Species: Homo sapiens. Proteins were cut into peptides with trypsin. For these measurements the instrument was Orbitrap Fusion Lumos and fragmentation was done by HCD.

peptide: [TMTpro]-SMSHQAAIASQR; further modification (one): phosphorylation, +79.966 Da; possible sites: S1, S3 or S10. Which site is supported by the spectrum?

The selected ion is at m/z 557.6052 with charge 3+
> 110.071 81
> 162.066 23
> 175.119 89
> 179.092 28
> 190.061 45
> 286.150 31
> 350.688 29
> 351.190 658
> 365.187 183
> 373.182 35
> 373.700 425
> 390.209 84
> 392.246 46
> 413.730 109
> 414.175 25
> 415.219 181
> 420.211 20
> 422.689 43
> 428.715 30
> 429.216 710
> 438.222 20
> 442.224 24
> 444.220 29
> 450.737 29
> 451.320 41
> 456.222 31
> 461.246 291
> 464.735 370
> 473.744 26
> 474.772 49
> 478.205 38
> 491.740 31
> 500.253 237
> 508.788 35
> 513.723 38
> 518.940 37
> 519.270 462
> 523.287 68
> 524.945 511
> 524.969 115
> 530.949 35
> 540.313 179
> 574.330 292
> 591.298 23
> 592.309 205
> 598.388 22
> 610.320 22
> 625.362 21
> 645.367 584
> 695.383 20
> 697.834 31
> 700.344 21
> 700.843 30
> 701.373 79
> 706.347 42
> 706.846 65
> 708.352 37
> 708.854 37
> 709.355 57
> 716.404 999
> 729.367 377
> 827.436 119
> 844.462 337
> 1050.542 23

[TMTpro]-SMS[Phospho]HQAAIASQR, with S3 as the site. Looking at b1 at 392.246 and b2 at 523.287, the match is with S3, not with S1. The signal assigned to y6 at 645.367, y7 at 716.404 and y8 at 844.462 is compatible with S3 and not with S10.

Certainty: very strong, 99%
Interpreted peaks: [(110.071, "imm(H)"), (175.119, "y1"), (286.150, "y2-NH3"), (365.187, "b4-H3PO4++"), (373.182, "y3-NH3"), (390.209, "y3"), (392.246, "b1"), (413.730, "y8-H2O++"), (414.175, "b4++"), (429.216, "b5-H3PO4++"), (444.220, "y4-NH3"), (461.246, "y4"), (464.735, "b6-H3PO4++"), (478.205, "b5++"), (500.253, "b7-H3PO4++"), (513.723, "b6++"), (523.287, "b2"), (524.945, "prec-H3PO4+++"), (574.330, "y5"), (591.298, "y11-H3PO4++"), (592.309, "b3-H3PO4"), (645.367, "y6"), (716.404, "y7"), (729.367, "b4-H3PO4"), (827.436, "y8-NH3"), (844.462, "y8"), (1050.542, "y10-H3PO4")]